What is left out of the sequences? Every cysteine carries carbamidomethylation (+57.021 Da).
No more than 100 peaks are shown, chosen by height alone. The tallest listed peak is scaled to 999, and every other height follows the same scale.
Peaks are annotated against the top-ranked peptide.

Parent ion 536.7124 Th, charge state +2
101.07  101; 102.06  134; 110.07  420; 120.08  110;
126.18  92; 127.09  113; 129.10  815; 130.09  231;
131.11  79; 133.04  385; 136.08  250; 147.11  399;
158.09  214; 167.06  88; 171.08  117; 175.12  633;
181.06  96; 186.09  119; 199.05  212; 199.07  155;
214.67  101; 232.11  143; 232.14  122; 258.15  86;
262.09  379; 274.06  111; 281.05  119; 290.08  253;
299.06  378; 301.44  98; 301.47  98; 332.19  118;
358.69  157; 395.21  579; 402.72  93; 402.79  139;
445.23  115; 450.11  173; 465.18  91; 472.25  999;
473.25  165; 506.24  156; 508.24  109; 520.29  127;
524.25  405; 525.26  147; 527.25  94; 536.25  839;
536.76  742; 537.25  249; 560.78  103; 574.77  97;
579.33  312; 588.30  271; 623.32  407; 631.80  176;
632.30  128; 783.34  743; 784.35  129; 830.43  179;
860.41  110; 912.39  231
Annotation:
ion	m/z
y(1)	175.12
y(3)	395.21
y(4)	524.25
y(5)	623.32
y(6)	783.34
y(7)	912.39
b(2)	290.08
b(3)	450.11
y(1)-NH3	158.09
y(4)-H2O	506.24
a(1)	133.04
a(2)	262.09
imm(E)	102.06
imm(Y)	136.08
y(6) iso1	784.35
Suggested sequence: CECVEGYR (prob. 0.99)
Calculated mass: 1071.4114 Da
Error: -1.0 ppm
Intensity explained: 34%
Stretches of unproven order: G6-Y7

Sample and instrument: Species of origin: Sus scrofa domesticus. The proteins had been digested by trypsin. MS instrument: Q Exactive HF | fragmentation: HCD.